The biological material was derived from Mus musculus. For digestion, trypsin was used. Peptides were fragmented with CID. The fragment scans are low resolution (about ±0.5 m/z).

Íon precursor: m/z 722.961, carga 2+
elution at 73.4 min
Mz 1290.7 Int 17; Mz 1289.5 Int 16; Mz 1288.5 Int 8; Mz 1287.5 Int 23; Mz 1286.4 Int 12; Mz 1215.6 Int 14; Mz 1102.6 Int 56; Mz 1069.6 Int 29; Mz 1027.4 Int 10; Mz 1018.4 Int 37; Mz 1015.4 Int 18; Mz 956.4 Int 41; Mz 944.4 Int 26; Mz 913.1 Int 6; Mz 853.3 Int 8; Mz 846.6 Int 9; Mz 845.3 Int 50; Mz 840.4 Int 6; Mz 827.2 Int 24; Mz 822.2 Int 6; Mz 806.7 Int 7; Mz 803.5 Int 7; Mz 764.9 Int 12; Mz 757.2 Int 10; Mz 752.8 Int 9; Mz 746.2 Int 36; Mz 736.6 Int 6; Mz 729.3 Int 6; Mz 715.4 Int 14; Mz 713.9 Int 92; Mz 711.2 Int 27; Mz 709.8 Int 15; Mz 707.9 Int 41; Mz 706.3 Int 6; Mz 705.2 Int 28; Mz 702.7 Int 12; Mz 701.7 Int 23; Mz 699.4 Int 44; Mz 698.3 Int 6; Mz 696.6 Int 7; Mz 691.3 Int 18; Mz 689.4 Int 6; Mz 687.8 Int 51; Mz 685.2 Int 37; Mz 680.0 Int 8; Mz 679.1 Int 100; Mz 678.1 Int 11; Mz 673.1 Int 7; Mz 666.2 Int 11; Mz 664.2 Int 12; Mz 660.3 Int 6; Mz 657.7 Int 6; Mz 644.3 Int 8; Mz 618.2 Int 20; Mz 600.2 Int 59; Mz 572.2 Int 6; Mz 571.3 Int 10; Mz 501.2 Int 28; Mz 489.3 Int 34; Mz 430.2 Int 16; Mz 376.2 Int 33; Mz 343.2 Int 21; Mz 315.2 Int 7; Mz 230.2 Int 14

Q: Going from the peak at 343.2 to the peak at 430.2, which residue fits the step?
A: The observed gap, 87.0, agrees with the residue mass of serine (S), 87.0.

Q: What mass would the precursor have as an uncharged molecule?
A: Neutral mass = 2 × (m/z − 1.00728) = 1443.907 Da.

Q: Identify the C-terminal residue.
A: It is lysine (K).

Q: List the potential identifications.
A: [+229.1629]-LSAVVQELK[+229.1629]
ID confidence: 99%

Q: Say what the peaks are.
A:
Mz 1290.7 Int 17 unknown; Mz 1289.5 Int 16 unknown; Mz 1288.5 Int 8 unknown; Mz 1287.5 Int 23 unknown; Mz 1286.4 Int 12 unknown; Mz 1215.6 Int 14 unknown; Mz 1102.6 Int 56 y8; Mz 1069.6 Int 29 b8; Mz 1027.4 Int 10 unknown; Mz 1018.4 Int 37 unknown; Mz 1015.4 Int 18 y7; Mz 956.4 Int 41 b7; Mz 944.4 Int 26 y6; Mz 913.1 Int 6 unknown; Mz 853.3 Int 8 unknown; Mz 846.6 Int 9 unknown; Mz 845.3 Int 50 y5; Mz 840.4 Int 6 unknown; Mz 827.2 Int 24 unknown; Mz 822.2 Int 6 unknown; Mz 806.7 Int 7 unknown; Mz 803.5 Int 7 unknown; Mz 764.9 Int 12 unknown; Mz 757.2 Int 10 unknown; Mz 752.8 Int 9 unknown; Mz 746.2 Int 36 y4; Mz 736.6 Int 6 unknown; Mz 729.3 Int 6 y4-17; Mz 715.4 Int 14 unknown; Mz 713.9 Int 92 precursor-18(2+); Mz 711.2 Int 27 unknown; Mz 709.8 Int 15 unknown; Mz 707.9 Int 41 unknown; Mz 706.3 Int 6 unknown; Mz 705.2 Int 28 unknown; Mz 702.7 Int 12 unknown; Mz 701.7 Int 23 unknown; Mz 699.4 Int 44 b5; Mz 698.3 Int 6 unknown; Mz 696.6 Int 7 unknown; Mz 691.3 Int 18 unknown; Mz 689.4 Int 6 unknown; Mz 687.8 Int 51 unknown; Mz 685.2 Int 37 unknown; Mz 680.0 Int 8 unknown; Mz 679.1 Int 100 unknown; Mz 678.1 Int 11 unknown; Mz 673.1 Int 7 unknown; Mz 666.2 Int 11 unknown; Mz 664.2 Int 12 unknown; Mz 660.3 Int 6 unknown; Mz 657.7 Int 6 unknown; Mz 644.3 Int 8 unknown; Mz 618.2 Int 20 y3; Mz 600.2 Int 59 b4; Mz 572.2 Int 6 unknown; Mz 571.3 Int 10 unknown; Mz 501.2 Int 28 b3; Mz 489.3 Int 34 y2; Mz 430.2 Int 16 b2; Mz 376.2 Int 33 y1; Mz 343.2 Int 21 b1; Mz 315.2 Int 7 a1; Mz 230.2 Int 14 unknown

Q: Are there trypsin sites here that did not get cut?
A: No site was missed.

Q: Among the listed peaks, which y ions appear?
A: y1, y2, y3, y4, y5, y6, y7 and y8.

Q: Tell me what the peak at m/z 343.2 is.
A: The peak at m/z 343.2 belongs to b1, i.e. the first residue (L), charge 1+.